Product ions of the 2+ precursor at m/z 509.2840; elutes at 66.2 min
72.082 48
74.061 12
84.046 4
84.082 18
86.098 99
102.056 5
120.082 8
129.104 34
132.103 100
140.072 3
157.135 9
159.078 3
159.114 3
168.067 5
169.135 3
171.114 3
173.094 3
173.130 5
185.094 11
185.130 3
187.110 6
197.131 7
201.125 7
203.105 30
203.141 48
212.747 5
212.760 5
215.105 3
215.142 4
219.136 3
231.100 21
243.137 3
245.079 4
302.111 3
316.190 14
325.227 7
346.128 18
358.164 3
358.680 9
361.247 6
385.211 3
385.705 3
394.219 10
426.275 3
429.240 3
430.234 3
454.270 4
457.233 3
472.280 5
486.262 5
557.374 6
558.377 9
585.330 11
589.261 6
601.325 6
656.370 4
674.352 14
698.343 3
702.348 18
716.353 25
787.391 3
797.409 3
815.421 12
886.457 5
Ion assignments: 132.103: y1, 203.141: y2, 231.100: b2, 472.280: b4, 601.325: b5, 716.353: b6, 358.680: b6(2+), 815.421: b7, 886.457: b8, 185.130: y2-H2O, 454.270: b4-H2O, 698.343: b6-H2O, 797.409: b7-H2O, 74.061: a1, 203.105: a2, 171.114: int. VA, 187.110: int. DV-CO, 215.105: int. DV, 215.142: int. LE-CO, 243.137: int. LE, 245.079: int. ED, 358.164: int. LED, 457.233: int. LEDV, 486.262: int. KLED, 72.082: immonium V, 84.046: immonium E-H2O, 84.082: immonium K-NH3, 86.098: immonium L/I, 102.056: immonium E
Proposed sequence: TEKLEDVAL (0.99)
Chemical formula: C44H76N10O17; Matched intensity: 66%; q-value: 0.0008; Source protein: Leucine-rich PPR motif-containing protein, mitochondrial (LRPPRC, P42704); Position in protein: 347-355; Observed mass: 1016.553 Da; Stretches of unproven order: T1-E2, K3-L4

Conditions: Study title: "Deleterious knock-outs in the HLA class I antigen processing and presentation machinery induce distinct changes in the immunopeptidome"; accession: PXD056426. The sample is from Homo sapiens. Sample details: strain: HAP1; material: cultured cells; extract: HLA class I immunopeptides (W6/32 immunoprecipitation). Digestion: none; peptides measured without protease treatment. Data were collected with HCD fragmentation on Q Exactive HF.